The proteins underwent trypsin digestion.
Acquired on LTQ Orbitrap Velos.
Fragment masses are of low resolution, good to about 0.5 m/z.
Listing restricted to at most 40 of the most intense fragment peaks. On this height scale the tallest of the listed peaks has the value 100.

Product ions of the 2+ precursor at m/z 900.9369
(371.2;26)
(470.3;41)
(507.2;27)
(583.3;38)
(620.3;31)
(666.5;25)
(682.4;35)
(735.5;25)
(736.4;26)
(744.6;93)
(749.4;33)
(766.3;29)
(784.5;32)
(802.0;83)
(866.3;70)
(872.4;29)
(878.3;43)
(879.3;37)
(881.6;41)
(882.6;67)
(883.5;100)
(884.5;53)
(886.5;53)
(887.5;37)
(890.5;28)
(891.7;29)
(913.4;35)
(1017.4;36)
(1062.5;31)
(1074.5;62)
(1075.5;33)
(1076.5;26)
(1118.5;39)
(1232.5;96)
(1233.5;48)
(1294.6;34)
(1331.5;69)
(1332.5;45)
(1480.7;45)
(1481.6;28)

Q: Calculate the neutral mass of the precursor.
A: 1799.859 Da, the result of (m/z minus 1.00728) times 2.

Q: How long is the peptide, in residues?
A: The peptide is 17 residues long.

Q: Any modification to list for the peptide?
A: No, there is none to report.

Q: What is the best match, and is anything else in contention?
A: VVDGVVNTMHEIADSSK, 99%

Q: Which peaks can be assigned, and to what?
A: [(507.2, "y5"), (620.3, "y6"), (749.4, "y7"), (886.5, "y8"), (1017.4, "y9"), (1118.5, "y10"), (1232.5, "y11"), (1331.5, "y12"), (666.5, "y12++"), (744.6, "y14++"), (802.0, "y15++"), (371.2, "b4"), (470.3, "b5"), (1294.6, "b12"), (1480.7, "b14"), (735.5, "y14-H2O++"), (766.3, "b8-H2O"), (784.5, "b8 or b15++"), (891.7, "precursor-H2O++"), (887.5, "y8 M+1"), (1233.5, "y11 M+1"), (1332.5, "y12 M+1"), (1481.6, "b14 M+1")]

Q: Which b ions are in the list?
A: b4, b5, b12 and b14.